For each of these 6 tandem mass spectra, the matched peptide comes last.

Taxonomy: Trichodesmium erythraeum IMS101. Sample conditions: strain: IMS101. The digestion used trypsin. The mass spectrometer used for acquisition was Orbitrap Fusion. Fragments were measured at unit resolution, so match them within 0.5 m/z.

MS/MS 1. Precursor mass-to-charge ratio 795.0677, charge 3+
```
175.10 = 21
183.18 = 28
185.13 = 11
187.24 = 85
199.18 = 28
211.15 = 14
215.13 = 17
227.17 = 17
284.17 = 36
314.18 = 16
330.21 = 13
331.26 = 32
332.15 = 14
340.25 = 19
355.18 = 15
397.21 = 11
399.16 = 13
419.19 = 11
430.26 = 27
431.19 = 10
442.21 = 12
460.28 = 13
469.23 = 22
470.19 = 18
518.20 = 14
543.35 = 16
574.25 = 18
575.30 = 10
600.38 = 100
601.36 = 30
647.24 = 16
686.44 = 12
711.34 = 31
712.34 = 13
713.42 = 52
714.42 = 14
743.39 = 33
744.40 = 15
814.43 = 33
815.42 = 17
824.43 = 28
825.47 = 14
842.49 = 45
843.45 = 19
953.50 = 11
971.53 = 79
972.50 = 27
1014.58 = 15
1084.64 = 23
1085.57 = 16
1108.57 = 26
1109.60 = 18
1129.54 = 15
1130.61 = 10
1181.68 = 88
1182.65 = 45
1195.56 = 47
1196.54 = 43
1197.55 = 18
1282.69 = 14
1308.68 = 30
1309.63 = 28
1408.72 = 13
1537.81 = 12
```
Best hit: TIDPADAYEVISGNLLHNLGDR
ID confidence: 99%
PTMs: none
Protein match: Extracellular solute-binding protein, family 5 (Tery_3355, Q10Z67)
Identified fragments:
```
175.10 = 21 (y1)
183.18 = 28 (none)
185.13 = 11 (none)
187.24 = 85 (a2)
199.18 = 28 (none)
211.15 = 14 (none)
215.13 = 17 (b2)
227.17 = 17 (none)
284.17 = 36 (none)
314.18 = 16 (none)
330.21 = 13 (b3)
331.26 = 32 (none)
332.15 = 14 (none)
340.25 = 19 (none)
355.18 = 15 (none)
397.21 = 11 (none)
399.16 = 13 (y11+++ or a4)
419.19 = 11 (none)
430.26 = 27 (none)
431.19 = 10 (none)
442.21 = 12 (y4-H2O)
460.28 = 13 (y4)
469.23 = 22 (y8++)
470.19 = 18 (none)
518.20 = 14 (none)
543.35 = 16 (none)
574.25 = 18 (y5)
575.30 = 10 (none)
600.38 = 100 (none)
601.36 = 30 (none)
647.24 = 16 (none)
686.44 = 12 (none)
711.34 = 31 (y6)
712.34 = 13 (y6 isotope)
713.42 = 52 (none)
714.42 = 14 (none)
743.39 = 33 (none)
744.40 = 15 (none)
814.43 = 33 (none)
815.42 = 17 (none)
824.43 = 28 (y7)
825.47 = 14 (y7 isotope)
842.49 = 45 (none)
843.45 = 19 (none)
953.50 = 11 (b18-H2O++)
971.53 = 79 (none)
972.50 = 27 (none)
1014.58 = 15 (none)
1084.64 = 23 (none)
1085.57 = 16 (none)
1108.57 = 26 (y10)
1109.60 = 18 (y10 isotope)
1129.54 = 15 (none)
1130.61 = 10 (none)
1181.68 = 88 (none)
1182.65 = 45 (none)
1195.56 = 47 (y11)
1196.54 = 43 (y11 isotope)
1197.55 = 18 (none)
1282.69 = 14 (none)
1308.68 = 30 (y12)
1309.63 = 28 (y12 isotope)
1408.72 = 13 (none)
1537.81 = 12 (none)
```

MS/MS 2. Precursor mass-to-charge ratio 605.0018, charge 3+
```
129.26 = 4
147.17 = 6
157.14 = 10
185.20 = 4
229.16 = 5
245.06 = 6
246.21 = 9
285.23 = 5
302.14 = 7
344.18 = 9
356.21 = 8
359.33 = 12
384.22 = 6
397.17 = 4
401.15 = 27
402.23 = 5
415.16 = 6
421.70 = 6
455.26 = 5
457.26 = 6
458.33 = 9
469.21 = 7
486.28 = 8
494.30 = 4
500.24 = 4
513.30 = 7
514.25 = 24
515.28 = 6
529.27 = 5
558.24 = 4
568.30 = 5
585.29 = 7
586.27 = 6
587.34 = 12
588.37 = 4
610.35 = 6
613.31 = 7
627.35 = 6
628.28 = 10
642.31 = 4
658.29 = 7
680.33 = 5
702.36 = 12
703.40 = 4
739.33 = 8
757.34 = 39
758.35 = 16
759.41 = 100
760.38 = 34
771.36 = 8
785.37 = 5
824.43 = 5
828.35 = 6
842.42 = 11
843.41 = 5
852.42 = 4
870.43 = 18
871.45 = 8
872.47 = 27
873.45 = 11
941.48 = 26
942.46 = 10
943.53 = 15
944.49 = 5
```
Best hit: VGKVEDELAIGDEVIVK
ID confidence: 99%
PTMs: none
Protein match: Polyribonucleotide nucleotidyltransferase (pnp, Q115K2)
Identified fragments:
```
129.26 = 4 (none)
147.17 = 6 (y1)
157.14 = 10 (b2)
185.20 = 4 (none)
229.16 = 5 (y2-NH3)
245.06 = 6 (none)
246.21 = 9 (y2)
285.23 = 5 (b3)
302.14 = 7 (none)
344.18 = 9 (none)
356.21 = 8 (a4)
359.33 = 12 (y3)
384.22 = 6 (b4)
397.17 = 4 (none)
401.15 = 27 (none)
402.23 = 5 (none)
415.16 = 6 (none)
421.70 = 6 (none)
455.26 = 5 (none)
457.26 = 6 (none)
458.33 = 9 (y4)
469.21 = 7 (none)
486.28 = 8 (none)
494.30 = 4 (none)
500.24 = 4 (none)
513.30 = 7 (b5)
514.25 = 24 (none)
515.28 = 6 (none)
529.27 = 5 (none)
558.24 = 4 (none)
568.30 = 5 (none)
585.29 = 7 (none)
586.27 = 6 (none)
587.34 = 12 (y5)
588.37 = 4 (y5 isotope)
610.35 = 6 (b6-H2O)
613.31 = 7 (none)
627.35 = 6 (none)
628.28 = 10 (b6)
642.31 = 4 (none)
658.29 = 7 (none)
680.33 = 5 (none)
702.36 = 12 (y6)
703.40 = 4 (y6 isotope)
739.33 = 8 (b7-H2O)
757.34 = 39 (b7)
758.35 = 16 (b7 isotope)
759.41 = 100 (y7)
760.38 = 34 (y7 isotope)
771.36 = 8 (none)
785.37 = 5 (none)
824.43 = 5 (none)
828.35 = 6 (none)
842.42 = 11 (none)
843.41 = 5 (none)
852.42 = 4 (b8-H2O)
870.43 = 18 (b8)
871.45 = 8 (b8 isotope)
872.47 = 27 (y8)
873.45 = 11 (y8 isotope)
941.48 = 26 (b9)
942.46 = 10 (b9 isotope)
943.53 = 15 (y9)
944.49 = 5 (y9 isotope)
```

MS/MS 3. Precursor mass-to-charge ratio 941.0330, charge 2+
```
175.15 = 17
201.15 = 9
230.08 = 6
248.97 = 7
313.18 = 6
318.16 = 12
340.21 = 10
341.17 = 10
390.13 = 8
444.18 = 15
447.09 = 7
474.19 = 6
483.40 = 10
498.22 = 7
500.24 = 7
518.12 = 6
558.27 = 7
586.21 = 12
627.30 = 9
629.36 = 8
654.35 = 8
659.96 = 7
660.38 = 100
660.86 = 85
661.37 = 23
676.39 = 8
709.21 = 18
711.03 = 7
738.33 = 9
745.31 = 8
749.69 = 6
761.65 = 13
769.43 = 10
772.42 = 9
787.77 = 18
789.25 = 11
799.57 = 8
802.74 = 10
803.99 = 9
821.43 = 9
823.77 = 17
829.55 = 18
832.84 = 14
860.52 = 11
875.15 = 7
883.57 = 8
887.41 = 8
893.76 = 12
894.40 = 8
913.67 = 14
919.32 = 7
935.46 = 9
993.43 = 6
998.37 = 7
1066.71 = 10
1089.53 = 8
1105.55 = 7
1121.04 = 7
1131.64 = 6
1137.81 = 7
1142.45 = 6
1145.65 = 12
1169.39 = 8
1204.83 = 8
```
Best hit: FVAEDPRVEQVLLPLR
ID confidence: 90%
PTMs: none
Protein match: Caffeoyl-CoA O-methyltransferase (Tery_2976, Q110E0)
Identified fragments:
```
175.15 = 17 (y1)
201.15 = 9 (none)
230.08 = 6 (none)
248.97 = 7 (none)
313.18 = 6 (none)
318.16 = 12 (b3)
340.21 = 10 (none)
341.17 = 10 (none)
390.13 = 8 (none)
444.18 = 15 (none)
447.09 = 7 (b4)
474.19 = 6 (none)
483.40 = 10 (none)
498.22 = 7 (y4)
500.24 = 7 (none)
518.12 = 6 (none)
558.27 = 7 (none)
586.21 = 12 (none)
627.30 = 9 (none)
629.36 = 8 (none)
654.35 = 8 (none)
659.96 = 7 (none)
660.38 = 100 (y11++)
660.86 = 85 (none)
661.37 = 23 (none)
676.39 = 8 (none)
709.21 = 18 (none)
711.03 = 7 (none)
738.33 = 9 (none)
745.31 = 8 (none)
749.69 = 6 (none)
761.65 = 13 (none)
769.43 = 10 (none)
772.42 = 9 (none)
787.77 = 18 (none)
789.25 = 11 (none)
799.57 = 8 (none)
802.74 = 10 (none)
803.99 = 9 (none)
821.43 = 9 (none)
823.77 = 17 (none)
829.55 = 18 (none)
832.84 = 14 (none)
860.52 = 11 (none)
875.15 = 7 (none)
883.57 = 8 (none)
887.41 = 8 (none)
893.76 = 12 (none)
894.40 = 8 (none)
913.67 = 14 (none)
919.32 = 7 (none)
935.46 = 9 (none)
993.43 = 6 (none)
998.37 = 7 (none)
1066.71 = 10 (y9)
1089.53 = 8 (none)
1105.55 = 7 (none)
1121.04 = 7 (none)
1131.64 = 6 (none)
1137.81 = 7 (none)
1142.45 = 6 (none)
1145.65 = 12 (none)
1169.39 = 8 (none)
1204.83 = 8 (y10-H2O)
```

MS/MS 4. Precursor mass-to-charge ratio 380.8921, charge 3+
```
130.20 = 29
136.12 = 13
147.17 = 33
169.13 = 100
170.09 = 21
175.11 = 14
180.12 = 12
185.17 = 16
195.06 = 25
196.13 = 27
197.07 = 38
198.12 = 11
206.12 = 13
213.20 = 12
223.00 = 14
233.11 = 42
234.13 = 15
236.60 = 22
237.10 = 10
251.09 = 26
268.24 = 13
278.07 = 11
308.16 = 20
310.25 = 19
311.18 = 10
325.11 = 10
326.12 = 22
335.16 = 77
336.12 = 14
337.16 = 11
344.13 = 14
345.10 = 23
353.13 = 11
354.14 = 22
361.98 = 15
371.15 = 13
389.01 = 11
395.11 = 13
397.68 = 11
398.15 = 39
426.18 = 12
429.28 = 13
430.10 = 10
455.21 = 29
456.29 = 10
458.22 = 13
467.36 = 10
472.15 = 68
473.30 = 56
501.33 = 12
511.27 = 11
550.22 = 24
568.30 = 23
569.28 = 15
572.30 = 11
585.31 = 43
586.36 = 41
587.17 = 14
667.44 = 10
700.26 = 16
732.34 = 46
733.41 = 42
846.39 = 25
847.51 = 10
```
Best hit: VPVLFIHGMK
ID confidence: 99%
PTMs: none
Protein match: Phospholipase/Carboxylesterase (Tery_3567, Q10YM3)
Identified fragments:
```
130.20 = 29 (none)
136.12 = 13 (none)
147.17 = 33 (y1)
169.13 = 100 (a2)
170.09 = 21 (none)
175.11 = 14 (none)
180.12 = 12 (none)
185.17 = 16 (none)
195.06 = 25 (none)
196.13 = 27 (none)
197.07 = 38 (b2)
198.12 = 11 (none)
206.12 = 13 (none)
213.20 = 12 (none)
223.00 = 14 (none)
233.11 = 42 (none)
234.13 = 15 (none)
236.60 = 22 (y4++)
237.10 = 10 (none)
251.09 = 26 (none)
268.24 = 13 (none)
278.07 = 11 (y2)
308.16 = 20 (none)
310.25 = 19 (none)
311.18 = 10 (none)
325.11 = 10 (none)
326.12 = 22 (none)
335.16 = 77 (y3)
336.12 = 14 (none)
337.16 = 11 (none)
344.13 = 14 (none)
345.10 = 23 (none)
353.13 = 11 (none)
354.14 = 22 (none)
361.98 = 15 (none)
371.15 = 13 (none)
389.01 = 11 (none)
395.11 = 13 (none)
397.68 = 11 (none)
398.15 = 39 (none)
426.18 = 12 (none)
429.28 = 13 (none)
430.10 = 10 (none)
455.21 = 29 (y4-NH3)
456.29 = 10 (y4-NH3 isotope)
458.22 = 13 (none)
467.36 = 10 (none)
472.15 = 68 (y4)
473.30 = 56 (none)
501.33 = 12 (none)
511.27 = 11 (none)
550.22 = 24 (none)
568.30 = 23 (none)
569.28 = 15 (none)
572.30 = 11 (none)
585.31 = 43 (y5)
586.36 = 41 (none)
587.17 = 14 (none)
667.44 = 10 (none)
700.26 = 16 (none)
732.34 = 46 (y6)
733.41 = 42 (none)
846.39 = 25 (none)
847.51 = 10 (none)
```

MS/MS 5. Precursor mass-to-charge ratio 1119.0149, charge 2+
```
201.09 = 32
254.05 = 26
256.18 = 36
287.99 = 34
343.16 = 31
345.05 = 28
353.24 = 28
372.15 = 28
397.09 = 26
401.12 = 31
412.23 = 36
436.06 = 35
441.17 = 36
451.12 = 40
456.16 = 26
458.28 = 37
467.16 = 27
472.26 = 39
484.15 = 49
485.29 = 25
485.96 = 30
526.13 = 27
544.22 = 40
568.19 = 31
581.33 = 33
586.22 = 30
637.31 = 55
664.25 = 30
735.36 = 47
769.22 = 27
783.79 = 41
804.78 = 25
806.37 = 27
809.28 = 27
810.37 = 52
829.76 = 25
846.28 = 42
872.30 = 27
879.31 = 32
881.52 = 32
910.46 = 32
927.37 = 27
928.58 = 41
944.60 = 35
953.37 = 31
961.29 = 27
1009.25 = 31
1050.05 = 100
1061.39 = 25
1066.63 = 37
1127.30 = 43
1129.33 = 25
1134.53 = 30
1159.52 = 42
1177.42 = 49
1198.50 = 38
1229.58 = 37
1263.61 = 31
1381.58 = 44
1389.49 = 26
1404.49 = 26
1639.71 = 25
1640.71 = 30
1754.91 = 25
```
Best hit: LNDAALSYEAETSSAMGFGFR
ID confidence: 90%
PTMs: none
Protein match: Elongation factor 4 (lepA, Q112D2)
Identified fragments:
```
201.09 = 32 (none)
254.05 = 26 (none)
256.18 = 36 (none)
287.99 = 34 (none)
343.16 = 31 (b3)
345.05 = 28 (none)
353.24 = 28 (none)
372.15 = 28 (none)
397.09 = 26 (b4-NH3)
401.12 = 31 (none)
412.23 = 36 (none)
436.06 = 35 (none)
441.17 = 36 (none)
451.12 = 40 (none)
456.16 = 26 (none)
458.28 = 37 (none)
467.16 = 27 (b5-H2O)
472.26 = 39 (none)
484.15 = 49 (none)
485.29 = 25 (none)
485.96 = 30 (none)
526.13 = 27 (y4)
544.22 = 40 (none)
568.19 = 31 (none)
581.33 = 33 (b6-NH3)
586.22 = 30 (y11-H2O++)
637.31 = 55 (none)
664.25 = 30 (none)
735.36 = 47 (none)
769.22 = 27 (none)
783.79 = 41 (none)
804.78 = 25 (none)
806.37 = 27 (none)
809.28 = 27 (none)
810.37 = 52 (none)
829.76 = 25 (none)
846.28 = 42 (none)
872.30 = 27 (y8)
879.31 = 32 (none)
881.52 = 32 (none)
910.46 = 32 (none)
927.37 = 27 (none)
928.58 = 41 (none)
944.60 = 35 (none)
953.37 = 31 (none)
961.29 = 27 (none)
1009.25 = 31 (none)
1050.05 = 100 (none)
1061.39 = 25 (none)
1066.63 = 37 (none)
1127.30 = 43 (none)
1129.33 = 25 (none)
1134.53 = 30 (none)
1159.52 = 42 (b11-H2O)
1177.42 = 49 (b11)
1198.50 = 38 (none)
1229.58 = 37 (none)
1263.61 = 31 (none)
1381.58 = 44 (none)
1389.49 = 26 (y13)
1404.49 = 26 (none)
1639.71 = 25 (y15)
1640.71 = 30 (y15 isotope)
1754.91 = 25 (none)
```

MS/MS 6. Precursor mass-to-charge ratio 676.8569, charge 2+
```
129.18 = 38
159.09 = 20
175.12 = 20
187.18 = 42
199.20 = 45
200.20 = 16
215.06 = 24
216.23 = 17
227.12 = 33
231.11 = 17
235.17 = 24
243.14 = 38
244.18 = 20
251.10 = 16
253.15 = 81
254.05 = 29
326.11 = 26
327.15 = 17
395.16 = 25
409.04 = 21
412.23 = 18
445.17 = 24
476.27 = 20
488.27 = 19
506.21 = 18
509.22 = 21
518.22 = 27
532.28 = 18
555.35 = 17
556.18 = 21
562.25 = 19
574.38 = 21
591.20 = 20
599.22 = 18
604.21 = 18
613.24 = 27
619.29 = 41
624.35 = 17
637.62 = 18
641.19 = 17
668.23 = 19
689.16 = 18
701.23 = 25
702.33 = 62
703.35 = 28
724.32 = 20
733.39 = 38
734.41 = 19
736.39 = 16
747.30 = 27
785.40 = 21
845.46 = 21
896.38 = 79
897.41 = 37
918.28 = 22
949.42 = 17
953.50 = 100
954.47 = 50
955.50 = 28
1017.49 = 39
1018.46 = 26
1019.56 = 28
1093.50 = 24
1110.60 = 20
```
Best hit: IETIYNTGSNIK
ID confidence: 99%
PTMs: none
Protein match: Regulatory protein CII (Tery_3667, Q10YE5)
Identified fragments:
```
129.18 = 38 (none)
159.09 = 20 (none)
175.12 = 20 (none)
187.18 = 42 (none)
199.20 = 45 (none)
200.20 = 16 (none)
215.06 = 24 (a2)
216.23 = 17 (none)
227.12 = 33 (none)
231.11 = 17 (none)
235.17 = 24 (none)
243.14 = 38 (b2)
244.18 = 20 (none)
251.10 = 16 (none)
253.15 = 81 (none)
254.05 = 29 (none)
326.11 = 26 (b3-H2O)
327.15 = 17 (none)
395.16 = 25 (none)
409.04 = 21 (none)
412.23 = 18 (none)
445.17 = 24 (none)
476.27 = 20 (none)
488.27 = 19 (none)
506.21 = 18 (none)
509.22 = 21 (none)
518.22 = 27 (y5)
532.28 = 18 (none)
555.35 = 17 (none)
556.18 = 21 (none)
562.25 = 19 (none)
574.38 = 21 (none)
591.20 = 20 (none)
599.22 = 18 (none)
604.21 = 18 (none)
613.24 = 27 (none)
619.29 = 41 (y6)
624.35 = 17 (none)
637.62 = 18 (none)
641.19 = 17 (none)
668.23 = 19 (none)
689.16 = 18 (none)
701.23 = 25 (none)
702.33 = 62 (none)
703.35 = 28 (none)
724.32 = 20 (none)
733.39 = 38 (y7)
734.41 = 19 (none)
736.39 = 16 (none)
747.30 = 27 (none)
785.40 = 21 (none)
845.46 = 21 (none)
896.38 = 79 (y8)
897.41 = 37 (y8 isotope)
918.28 = 22 (none)
949.42 = 17 (none)
953.50 = 100 (none)
954.47 = 50 (none)
955.50 = 28 (none)
1017.49 = 39 (none)
1018.46 = 26 (none)
1019.56 = 28 (none)
1093.50 = 24 (b10)
1110.60 = 20 (y10)
```